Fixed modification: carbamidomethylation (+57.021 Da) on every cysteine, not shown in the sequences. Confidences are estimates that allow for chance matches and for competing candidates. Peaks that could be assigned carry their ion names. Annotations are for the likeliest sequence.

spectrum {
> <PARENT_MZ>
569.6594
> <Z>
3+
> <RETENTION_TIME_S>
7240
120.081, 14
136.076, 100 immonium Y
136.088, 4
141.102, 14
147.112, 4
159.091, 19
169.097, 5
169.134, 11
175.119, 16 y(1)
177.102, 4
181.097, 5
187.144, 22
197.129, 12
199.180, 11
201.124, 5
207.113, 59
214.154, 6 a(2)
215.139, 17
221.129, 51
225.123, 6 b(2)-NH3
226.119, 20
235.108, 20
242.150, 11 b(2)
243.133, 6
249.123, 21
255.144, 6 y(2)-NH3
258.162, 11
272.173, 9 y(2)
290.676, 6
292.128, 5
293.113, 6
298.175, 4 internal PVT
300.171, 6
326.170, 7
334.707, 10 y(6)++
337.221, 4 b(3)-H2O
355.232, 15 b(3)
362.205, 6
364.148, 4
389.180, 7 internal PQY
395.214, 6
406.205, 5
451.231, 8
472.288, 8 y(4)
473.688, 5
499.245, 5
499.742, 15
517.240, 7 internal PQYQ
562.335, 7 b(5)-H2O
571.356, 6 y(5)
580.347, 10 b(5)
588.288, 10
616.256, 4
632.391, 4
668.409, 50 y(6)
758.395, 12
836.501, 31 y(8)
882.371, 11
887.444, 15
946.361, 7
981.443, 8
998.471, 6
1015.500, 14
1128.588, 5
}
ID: QLLPQYQPAPVTVPR
Certainty: 0.99
Competing matches: none
Modifications: none
Chemical formula: C79H127N21O21
Mass error: +2.8 ppm
Bonds covered: 9 of 14
Protein's organism: Caenorhabditis elegans
Neutral mass: 1705.956 Da
Order not shown by the fragments: Q1-L2, P4-Q5, Y6-Q7, P8-A9, T12-V13
Probable co-eluting peptide: AYELTLQEGLHFER (3+), giving 235.108 -> b(2); 364.148 -> b(3); 451.231 -> y(3); 588.288 -> y(4); 758.395 -> y(6); 1015.500 -> y(8)

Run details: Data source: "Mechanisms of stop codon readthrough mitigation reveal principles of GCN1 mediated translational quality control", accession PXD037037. Organisms in this study: Caenorhabditis elegans and Homo sapiens. Peptides were produced with trypsin as the protease. Instrument and fragmentation method: Q Exactive HF, HCD.